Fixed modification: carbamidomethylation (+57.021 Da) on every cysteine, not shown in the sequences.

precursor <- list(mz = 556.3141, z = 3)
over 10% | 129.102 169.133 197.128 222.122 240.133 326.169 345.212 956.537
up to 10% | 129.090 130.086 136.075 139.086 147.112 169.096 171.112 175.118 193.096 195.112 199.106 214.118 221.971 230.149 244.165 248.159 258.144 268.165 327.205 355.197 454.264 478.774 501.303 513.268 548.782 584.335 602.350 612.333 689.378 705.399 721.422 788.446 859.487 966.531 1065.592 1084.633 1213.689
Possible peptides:
1. EKPVEKPAVSTGVPTK (prob. 0.99)
Molecular formula: C74H127N19O24
Monoisotopic mass: 1665.9301 Da
Protein: Regulation of nuclear pre-mRNA domain-containing protein 2 (Rprd2, Q6NXI6)
Position in protein: 408-423
Species: Mus musculus
Measured neutral mass: 1665.920 Da
Marked peaks: 147.112 -> y1, 248.159 -> y2, 345.212 -> y3, 501.303 -> y5, 602.350 -> y6, 689.378 -> y7, 788.446 -> y8, 859.487 -> y9, 956.537 -> y10, 478.774 -> y10^2, 1084.633 -> y11, 705.399 -> y14^2, 258.144 -> b2, 355.197 -> b3, 454.264 -> b4, 1065.592 -> b10, 612.333 -> b12^2, 129.102 -> y1-H2O, 130.086 -> y1-NH3, 584.335 -> y6-H2O, 240.133 -> b2-H2O, 169.096 -> b3-H2O^2, 230.149 -> a2, 327.205 -> a3, 169.133 -> int(PV-CO), 171.112 -> int(AV), 197.128 -> int(PV), 199.106 -> int(PT), 268.165 -> int(PAV), 326.169 -> int(PVE), 513.268 -> int(PAVSTG)

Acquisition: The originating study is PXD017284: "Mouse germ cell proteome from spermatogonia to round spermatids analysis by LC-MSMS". The biological material was derived from Mus musculus. Experimental condition: material: male germ cells; fraction: fraction 2. Proteolysis: trypsin. Fragmentation by HCD; spectra measured on Q Exactive HF.